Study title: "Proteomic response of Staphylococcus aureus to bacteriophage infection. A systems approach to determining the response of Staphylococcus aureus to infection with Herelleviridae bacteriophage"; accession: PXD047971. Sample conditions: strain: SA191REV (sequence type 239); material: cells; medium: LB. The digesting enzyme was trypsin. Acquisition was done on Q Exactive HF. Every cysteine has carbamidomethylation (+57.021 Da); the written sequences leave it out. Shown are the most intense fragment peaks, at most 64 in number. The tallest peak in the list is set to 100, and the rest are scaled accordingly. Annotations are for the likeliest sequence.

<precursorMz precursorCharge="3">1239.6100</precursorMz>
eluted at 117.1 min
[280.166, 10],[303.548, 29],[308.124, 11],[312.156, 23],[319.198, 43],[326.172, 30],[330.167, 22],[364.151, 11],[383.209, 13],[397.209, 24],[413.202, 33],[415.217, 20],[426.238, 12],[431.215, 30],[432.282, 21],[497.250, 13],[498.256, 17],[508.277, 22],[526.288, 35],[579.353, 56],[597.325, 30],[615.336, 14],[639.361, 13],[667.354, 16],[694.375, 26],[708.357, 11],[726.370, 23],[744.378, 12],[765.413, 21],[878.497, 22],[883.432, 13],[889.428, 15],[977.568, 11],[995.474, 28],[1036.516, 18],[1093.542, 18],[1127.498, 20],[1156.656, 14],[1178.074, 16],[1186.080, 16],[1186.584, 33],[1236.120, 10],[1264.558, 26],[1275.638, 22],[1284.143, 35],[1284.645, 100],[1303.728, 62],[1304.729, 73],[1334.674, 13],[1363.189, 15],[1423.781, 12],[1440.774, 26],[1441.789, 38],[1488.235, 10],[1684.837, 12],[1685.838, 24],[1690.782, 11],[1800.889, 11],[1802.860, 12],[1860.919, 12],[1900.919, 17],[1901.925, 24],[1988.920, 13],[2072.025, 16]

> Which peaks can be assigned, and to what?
{"y(3)": 319.198, "y(4)": 432.282, "y(5)": 579.353, "y(6)": 694.375, "y(7)": 765.413, "y(7)++": 383.209, "y(8)": 878.497, "y(9)": 977.568, "y(12)": 1303.728, "y(13)": 1440.774, "y(15)": 1684.837, "y(17)": 1900.919, "y(21)++": 1186.080, "y(23)++": 1284.143, "b(3)": 330.167, "b(4)": 431.215, "b(6)": 615.336, "b(7)": 744.378, "y(23)-NH3++": 1275.638, "b(3)-H2O": 312.156, "b(4)-H2O": 413.202, "b(5)-H2O": 526.288, "b(6)-H2O": 597.325, "b(7)-H2O": 726.370, "b(8)-H2O": 889.428, "b(16)-H2O": 1685.838, "internal YSG": 308.124, "internal AEY": 364.151, "internal ETLA": 415.217, "internal PTQV": 426.238, "internal PVWN": 497.250, "internal PVWNGL": 667.354, "y(21)++ iso1": 1186.584, "y(23)++ iso1": 1284.645, "y(12) iso1": 1304.729, "y(13) iso1": 1441.789, "y(17) iso1": 1901.925}

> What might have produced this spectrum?
1. TVETLAEYSGVPVWNGLTDEDHPTQVLADFLTAK - 0.99

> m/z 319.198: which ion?
m/z 319.198 is due to y(3), that is, the last 3 residues (TAK), charge 1+.

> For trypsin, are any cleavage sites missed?
Zero.